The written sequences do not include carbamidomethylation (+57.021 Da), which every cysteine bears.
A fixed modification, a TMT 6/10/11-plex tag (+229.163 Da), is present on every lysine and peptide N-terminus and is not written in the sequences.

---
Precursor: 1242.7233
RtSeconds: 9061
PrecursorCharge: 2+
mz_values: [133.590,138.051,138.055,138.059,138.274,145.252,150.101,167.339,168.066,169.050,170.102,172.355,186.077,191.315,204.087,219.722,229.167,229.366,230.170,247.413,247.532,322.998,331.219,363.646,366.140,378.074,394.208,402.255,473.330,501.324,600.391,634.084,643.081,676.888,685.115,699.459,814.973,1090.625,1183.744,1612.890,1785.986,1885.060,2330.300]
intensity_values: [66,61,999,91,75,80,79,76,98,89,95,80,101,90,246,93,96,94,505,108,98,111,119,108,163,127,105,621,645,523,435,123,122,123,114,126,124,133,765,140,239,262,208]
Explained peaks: {"y2": 473.33, "y8": 1183.74, "y14": 1785.99, "y15": 1885.06, "b1": 331.22, "b2": 402.26, "b3": 501.32, "b4": 600.39, "b5": 699.46, "intact tag": 230.17}
Top candidate: TAVVVGTITDDVRVQEVPK (confidence 0.90)
Elemental formula: C104[13C]8H192N26[15N]2O34
Calculated mass: 2483.4365 Da
Precursor mass error: -1.8 ppm
Intensity explained: 48%
Bonds covered: 7 of 18
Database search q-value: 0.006
Protein match: Large ribosomal subunit protein eL18 (RPL18, Q07020)
Residues: 79-97
Precursor neutral mass: 2483.432 Da

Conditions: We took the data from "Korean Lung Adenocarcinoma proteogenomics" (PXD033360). Sample source (organism): Homo sapiens. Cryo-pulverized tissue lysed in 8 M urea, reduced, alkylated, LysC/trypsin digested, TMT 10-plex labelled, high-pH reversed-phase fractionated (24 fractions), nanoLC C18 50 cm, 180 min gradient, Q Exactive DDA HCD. Digestion was done with trypsin. Data were collected with HCD fragmentation on Q Exactive.